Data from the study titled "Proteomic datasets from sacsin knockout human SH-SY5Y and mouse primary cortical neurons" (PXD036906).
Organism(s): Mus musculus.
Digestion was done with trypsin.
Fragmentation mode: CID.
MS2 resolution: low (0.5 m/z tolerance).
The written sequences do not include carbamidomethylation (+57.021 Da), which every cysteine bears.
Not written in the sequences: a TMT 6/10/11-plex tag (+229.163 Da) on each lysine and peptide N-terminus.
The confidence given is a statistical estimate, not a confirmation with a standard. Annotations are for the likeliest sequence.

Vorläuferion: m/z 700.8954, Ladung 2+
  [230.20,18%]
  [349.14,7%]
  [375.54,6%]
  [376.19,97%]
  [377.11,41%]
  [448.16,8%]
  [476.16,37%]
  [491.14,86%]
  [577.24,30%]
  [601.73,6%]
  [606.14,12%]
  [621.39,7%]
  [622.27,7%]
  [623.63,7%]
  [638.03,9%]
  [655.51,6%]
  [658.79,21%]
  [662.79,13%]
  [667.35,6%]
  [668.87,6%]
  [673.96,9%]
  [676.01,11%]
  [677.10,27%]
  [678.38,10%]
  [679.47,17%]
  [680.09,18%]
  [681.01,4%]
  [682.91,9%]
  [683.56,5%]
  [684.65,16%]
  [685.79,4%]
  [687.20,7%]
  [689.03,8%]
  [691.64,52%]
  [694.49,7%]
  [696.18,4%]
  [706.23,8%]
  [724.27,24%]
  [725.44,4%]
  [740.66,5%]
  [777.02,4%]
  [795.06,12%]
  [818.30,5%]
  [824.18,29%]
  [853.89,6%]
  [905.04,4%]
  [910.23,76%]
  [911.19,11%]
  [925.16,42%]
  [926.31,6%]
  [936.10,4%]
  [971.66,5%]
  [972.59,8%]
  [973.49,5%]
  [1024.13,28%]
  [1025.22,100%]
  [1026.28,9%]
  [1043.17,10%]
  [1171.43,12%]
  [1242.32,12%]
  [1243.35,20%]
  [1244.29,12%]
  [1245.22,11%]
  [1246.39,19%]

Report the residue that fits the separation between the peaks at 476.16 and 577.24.
gap=101.08; residue=threonine (T); residue mass=101.05

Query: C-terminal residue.
The residue is lysine (K).

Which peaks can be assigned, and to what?
a1 349.14, y1 376.19, a2 448.16, b2 476.16, y2 491.14, b3 577.24, y3 606.14, y4 677.10, prec-18^2+ 691.64, a4 696.18, b4-18 706.23, b4 724.27, b4 13C 725.44, b5 795.06, y5 824.18, b6 910.23, b6 13C 911.19, y6 925.16, y6 13C 926.31, y7 1024.13, b7 1025.22, b7 13C 1026.28

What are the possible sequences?
FVTFADDK - 99%